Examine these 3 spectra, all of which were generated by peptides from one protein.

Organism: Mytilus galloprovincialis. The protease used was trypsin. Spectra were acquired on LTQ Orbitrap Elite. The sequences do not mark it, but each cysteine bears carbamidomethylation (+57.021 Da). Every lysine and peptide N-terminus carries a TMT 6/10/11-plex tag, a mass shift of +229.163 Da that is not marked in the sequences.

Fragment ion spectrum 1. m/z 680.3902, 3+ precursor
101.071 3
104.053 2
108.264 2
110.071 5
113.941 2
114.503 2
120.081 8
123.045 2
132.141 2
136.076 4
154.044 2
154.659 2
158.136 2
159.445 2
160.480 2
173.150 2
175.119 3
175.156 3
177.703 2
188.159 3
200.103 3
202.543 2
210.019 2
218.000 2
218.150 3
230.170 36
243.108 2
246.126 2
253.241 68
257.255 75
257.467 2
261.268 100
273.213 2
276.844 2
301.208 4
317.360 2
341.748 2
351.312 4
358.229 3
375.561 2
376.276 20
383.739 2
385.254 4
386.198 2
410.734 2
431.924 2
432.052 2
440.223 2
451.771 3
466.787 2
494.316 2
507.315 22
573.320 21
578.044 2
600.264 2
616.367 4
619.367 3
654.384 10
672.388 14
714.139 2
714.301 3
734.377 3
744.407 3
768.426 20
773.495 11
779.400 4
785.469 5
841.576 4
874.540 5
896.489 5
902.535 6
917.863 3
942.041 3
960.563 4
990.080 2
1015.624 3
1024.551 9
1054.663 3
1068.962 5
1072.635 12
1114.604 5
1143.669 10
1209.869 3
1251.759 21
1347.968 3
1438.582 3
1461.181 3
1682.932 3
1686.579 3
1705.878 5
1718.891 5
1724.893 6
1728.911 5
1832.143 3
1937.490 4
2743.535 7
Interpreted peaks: y1+ at 376.28 | y2+ at 507.32 | y3+ at 654.38 | y4+ at 768.43 | y5+ at 896.49 | y7+ at 1024.55 | b1+ at 301.21 | b3+ at 773.50 | b4+ at 902.54 | b4++ at 451.77 | b5+ at 1015.62 | b6+ at 1072.64 | b7+ at 1143.67 | a1+ at 273.21 | a4+ at 874.54 | Q immonium at 101.07 | M immonium at 104.05 | F immonium at 120.08 | cleaved tag at 230.17
Putative IDs:
#1 AKDEIGAQNFMK (prob. 99%)

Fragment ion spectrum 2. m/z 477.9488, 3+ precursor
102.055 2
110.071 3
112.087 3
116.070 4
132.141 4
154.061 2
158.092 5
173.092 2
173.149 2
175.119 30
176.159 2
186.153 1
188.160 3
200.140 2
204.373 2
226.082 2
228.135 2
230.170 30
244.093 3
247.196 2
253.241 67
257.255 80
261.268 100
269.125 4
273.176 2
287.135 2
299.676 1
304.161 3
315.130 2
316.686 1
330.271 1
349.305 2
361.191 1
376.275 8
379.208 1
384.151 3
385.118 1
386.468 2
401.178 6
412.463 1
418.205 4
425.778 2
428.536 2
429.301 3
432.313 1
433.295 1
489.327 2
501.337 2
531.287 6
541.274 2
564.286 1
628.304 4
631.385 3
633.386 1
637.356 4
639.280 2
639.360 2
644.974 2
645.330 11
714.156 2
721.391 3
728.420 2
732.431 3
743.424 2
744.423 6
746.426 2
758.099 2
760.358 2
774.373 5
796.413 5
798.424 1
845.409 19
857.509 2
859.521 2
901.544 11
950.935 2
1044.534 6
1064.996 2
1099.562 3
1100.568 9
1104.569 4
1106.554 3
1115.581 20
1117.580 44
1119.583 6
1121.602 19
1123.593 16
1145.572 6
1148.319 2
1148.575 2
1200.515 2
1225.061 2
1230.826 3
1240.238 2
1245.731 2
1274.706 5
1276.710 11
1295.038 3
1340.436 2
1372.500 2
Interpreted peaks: y1+ at 175.12 | y2+ at 304.16 | y3+ at 418.21 | y4+ at 531.29 | y5+ at 645.33 | y6+ at 774.37 | y7+ at 845.41 | b4+ at 901.54 | y1-NH3+ at 158.09 | y2-NH3+ at 287.14 | y3-NH3+ at 401.18 | y5-NH3+ at 628.30 | E immonium at 102.06 | R-NH3 immonium at 112.09 | cleaved tag at 230.17
Putative IDs:
#1 KAENINER (prob. 99%)

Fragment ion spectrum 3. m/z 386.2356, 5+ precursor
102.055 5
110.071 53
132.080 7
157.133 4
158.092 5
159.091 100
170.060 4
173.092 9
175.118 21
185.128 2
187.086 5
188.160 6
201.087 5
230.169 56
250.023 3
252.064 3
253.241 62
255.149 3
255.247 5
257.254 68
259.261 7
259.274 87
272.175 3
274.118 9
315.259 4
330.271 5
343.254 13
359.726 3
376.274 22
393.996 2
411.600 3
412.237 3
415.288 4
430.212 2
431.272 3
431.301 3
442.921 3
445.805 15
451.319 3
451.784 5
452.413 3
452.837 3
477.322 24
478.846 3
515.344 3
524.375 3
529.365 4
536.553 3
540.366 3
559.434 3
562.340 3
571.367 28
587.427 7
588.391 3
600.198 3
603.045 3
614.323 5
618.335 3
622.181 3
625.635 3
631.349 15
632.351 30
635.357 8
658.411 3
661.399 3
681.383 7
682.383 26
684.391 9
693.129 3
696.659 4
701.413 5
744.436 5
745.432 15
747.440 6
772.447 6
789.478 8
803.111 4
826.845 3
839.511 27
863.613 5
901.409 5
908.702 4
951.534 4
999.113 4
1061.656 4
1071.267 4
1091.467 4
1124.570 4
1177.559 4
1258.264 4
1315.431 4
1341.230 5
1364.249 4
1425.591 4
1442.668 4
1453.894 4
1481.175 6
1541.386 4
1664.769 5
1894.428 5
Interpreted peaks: y1+ at 175.12 | y4++ at 359.73 | y5+ at 789.48 | y6++ at 451.78 | b1+ at 587.43 | b3+ at 839.51 | y1-NH3+ at 158.09 | y2-NH3+ at 515.34 | y4-NH3+ at 701.41 | y5-NH3+ at 772.45 | a1+ at 559.43 | E immonium at 102.06 | H immonium at 110.07 | W immonium at 159.09 | cleaved tag at 230.17
Putative IDs:
#1 KHDWIAEGKR (prob. 99%)

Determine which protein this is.
Spectrin beta chain (MGAL_10B079156, A0A8B6DFL6).